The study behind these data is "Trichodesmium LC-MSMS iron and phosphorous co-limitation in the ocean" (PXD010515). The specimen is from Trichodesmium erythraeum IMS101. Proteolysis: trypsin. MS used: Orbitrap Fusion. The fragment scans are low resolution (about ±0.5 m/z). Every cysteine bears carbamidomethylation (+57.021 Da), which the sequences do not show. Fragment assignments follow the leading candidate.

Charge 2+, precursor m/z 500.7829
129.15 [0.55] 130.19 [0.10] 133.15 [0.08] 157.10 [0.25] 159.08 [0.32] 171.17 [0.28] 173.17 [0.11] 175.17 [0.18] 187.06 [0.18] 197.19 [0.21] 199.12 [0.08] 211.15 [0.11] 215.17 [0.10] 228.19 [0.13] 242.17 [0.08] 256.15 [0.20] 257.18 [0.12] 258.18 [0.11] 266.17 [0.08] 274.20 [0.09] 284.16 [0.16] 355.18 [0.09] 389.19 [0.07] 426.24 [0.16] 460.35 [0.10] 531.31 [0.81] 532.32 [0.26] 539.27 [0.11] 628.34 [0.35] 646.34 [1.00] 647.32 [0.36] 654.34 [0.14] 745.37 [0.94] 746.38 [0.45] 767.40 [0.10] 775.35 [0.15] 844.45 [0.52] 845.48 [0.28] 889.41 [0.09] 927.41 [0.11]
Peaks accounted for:
  175.17 y1 +R
  274.20 y2 +V
  460.35 y3 +W
  531.31 y4 +A
  266.17 y4++
  646.34 y5 +D
  745.37 y6 +V
  844.45 y7 +V
  157.10 b2 +GV
  256.15 b3 +V
  355.18 b4 +V
  129.15 a2
  228.19 a3
  159.08 W immonium
  532.32 y4 13C
  647.32 y5 13C
  746.38 y6 13C
  845.48 y7 13C
Interpretation: GVVVDAWVR [99%]
Monoisotopic mass: 999.5502 Da | Matched intensity: 69% | Bonds covered: 7 of 8 | Protein's organism: Trichodesmium erythraeum | Observed mass: 999.551 Da | Residues the ladder does not order: G1-V2